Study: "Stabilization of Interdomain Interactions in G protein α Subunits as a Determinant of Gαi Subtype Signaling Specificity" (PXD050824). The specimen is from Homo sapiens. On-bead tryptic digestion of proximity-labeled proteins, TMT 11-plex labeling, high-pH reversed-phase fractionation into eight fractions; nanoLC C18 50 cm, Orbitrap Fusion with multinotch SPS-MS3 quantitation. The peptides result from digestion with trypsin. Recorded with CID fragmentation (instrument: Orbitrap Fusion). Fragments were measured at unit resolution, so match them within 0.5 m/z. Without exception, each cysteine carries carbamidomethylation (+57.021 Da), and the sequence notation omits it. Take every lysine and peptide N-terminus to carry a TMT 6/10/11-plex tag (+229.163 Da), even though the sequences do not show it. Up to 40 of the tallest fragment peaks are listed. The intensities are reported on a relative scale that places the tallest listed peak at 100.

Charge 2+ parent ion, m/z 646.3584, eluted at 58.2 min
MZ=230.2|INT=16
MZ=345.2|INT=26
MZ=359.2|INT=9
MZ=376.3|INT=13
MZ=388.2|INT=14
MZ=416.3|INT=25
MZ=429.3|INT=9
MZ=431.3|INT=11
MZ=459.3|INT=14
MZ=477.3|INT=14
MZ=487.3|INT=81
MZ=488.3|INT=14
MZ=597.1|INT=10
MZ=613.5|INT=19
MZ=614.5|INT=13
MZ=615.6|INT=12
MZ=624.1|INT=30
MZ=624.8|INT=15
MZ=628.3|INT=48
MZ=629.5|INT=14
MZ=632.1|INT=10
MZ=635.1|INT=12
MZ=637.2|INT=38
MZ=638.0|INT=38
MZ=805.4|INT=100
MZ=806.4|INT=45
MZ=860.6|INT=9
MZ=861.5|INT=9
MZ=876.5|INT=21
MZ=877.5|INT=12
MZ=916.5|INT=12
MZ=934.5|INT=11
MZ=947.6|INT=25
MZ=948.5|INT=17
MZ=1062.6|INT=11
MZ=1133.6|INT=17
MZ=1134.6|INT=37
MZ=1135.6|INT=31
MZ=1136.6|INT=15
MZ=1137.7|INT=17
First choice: DAAPACTK
Estimated probability: 99%
PTMs: only the fixed ones
Molecular formula: C49[13C]8H96N12[15N]2O17S
Explained intensity: 54%
Cleavages seen: 5 of 7
Protein match: Rho guanine nucleotide exchange factor 28 (ARHGEF28, Q8N1W1)
Fragment ions:
- 345.2: b1
- 359.2: y1-NH3
- 376.3: y1
- 388.2: a2
- 416.3: b2
- 459.3: a3 or y2-H2O
- 477.3: y2
- 487.3: b3
- 488.3: b3+i
- 637.2: parent-H2O²⁺
- 805.4: y5
- 806.4: y5+i
- 876.5: y6
- 877.5: y6+i
- 916.5: b7
- 947.6: y7
- 948.5: y7+i